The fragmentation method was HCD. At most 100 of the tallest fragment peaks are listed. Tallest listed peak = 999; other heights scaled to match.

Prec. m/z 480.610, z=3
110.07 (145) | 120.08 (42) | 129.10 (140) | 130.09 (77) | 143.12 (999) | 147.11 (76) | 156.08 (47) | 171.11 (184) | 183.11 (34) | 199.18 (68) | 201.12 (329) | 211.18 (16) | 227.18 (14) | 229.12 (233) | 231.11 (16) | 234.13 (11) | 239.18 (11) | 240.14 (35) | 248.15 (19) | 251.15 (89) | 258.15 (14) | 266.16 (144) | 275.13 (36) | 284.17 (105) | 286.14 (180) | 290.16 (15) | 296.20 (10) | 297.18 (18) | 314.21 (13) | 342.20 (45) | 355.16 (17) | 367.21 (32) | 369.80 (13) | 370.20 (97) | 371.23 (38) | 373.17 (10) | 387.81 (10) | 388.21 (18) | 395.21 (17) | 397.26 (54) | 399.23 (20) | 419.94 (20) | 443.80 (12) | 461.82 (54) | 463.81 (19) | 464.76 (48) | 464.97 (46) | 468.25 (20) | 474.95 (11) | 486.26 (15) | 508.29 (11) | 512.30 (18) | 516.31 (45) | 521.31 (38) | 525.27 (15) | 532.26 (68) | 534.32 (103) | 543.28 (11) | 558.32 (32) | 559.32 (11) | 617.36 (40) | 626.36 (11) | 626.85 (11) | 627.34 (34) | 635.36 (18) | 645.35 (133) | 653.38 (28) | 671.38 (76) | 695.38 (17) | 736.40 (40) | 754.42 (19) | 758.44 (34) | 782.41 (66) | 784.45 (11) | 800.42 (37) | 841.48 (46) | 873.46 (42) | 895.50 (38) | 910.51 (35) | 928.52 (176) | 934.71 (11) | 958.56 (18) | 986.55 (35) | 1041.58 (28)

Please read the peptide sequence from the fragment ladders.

The neutral mass calculated from the precursor m/z 480.610 and charge 3+ is 1438.808 Da.

y-ion ladder, read starting at the C-terminus, from H2O plus a proton (19.018):
y1 147.11: +128.09 = K
y2 284.17: +137.06 = H
y3 397.26: +113.09 = L/I
y4 534.32: +137.06 = H
y5 671.38: +137.06 = H
y6 784.45: +113.07 = L/I
y7 841.48: +57.03 = G
y8 928.52: +87.04 = S
Interval from the last y ion to the full peptide (MH+): 511.30 = a stretch that the mass alone does not identify

Stepping through the b ions from the N-terminus, beginning from a proton (1.007):
b2 171.11: +170.10 = maybe A + V, or G + L/I; order not shown
b3 286.14: +115.03 = D
b4 399.23: +113.09 = L/I

Between the cleavages of b 399.23 and y 928.52, by the precursor mass: 113.07 = L/I

What the steps support is [170.10]DLLSGLHHLHK; they leave the rest open. L = Leu or Ile.

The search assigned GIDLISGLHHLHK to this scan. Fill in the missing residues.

- GI: calculated 170.106, observed 170.10
Its calculated mass is 1438.804 Da, and the precursor gives 1438.808.

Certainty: very strong
Annotation: 110.07: H immonium | 129.10: y1-H2O | 130.09: y1-NH3 | 143.12: a2 | 147.11: y1 | 171.11: b2 | 183.11: internal IS-H2O | 199.18: internal LI-CO | 201.12: internal IS | 227.18: internal LI | 229.12: internal ID | 251.15: internal LH | 258.15: a3 | 266.16: y2-H2O | 275.13: internal HH | 284.17: y2 | 286.14: b3 | 296.20: internal LIS-H2O | 314.21: internal LIS | 342.20: internal IDL | 371.23: a4 | 388.21: internal LHH | 395.21: internal SGLH | 397.26: y3 | 399.23: b4 | 464.76: y8^2 | 516.31: y4-H2O | 521.31: y9^2 | 525.27: internal HHLH | 534.32: y4 | 626.36: y11-H2O^2 | 626.85: y11-NH3^2 | 635.36: y11^2 | 671.38: y5 | 784.45: y6 | 841.48: y7 | 910.51: y8-H2O | 928.52: y8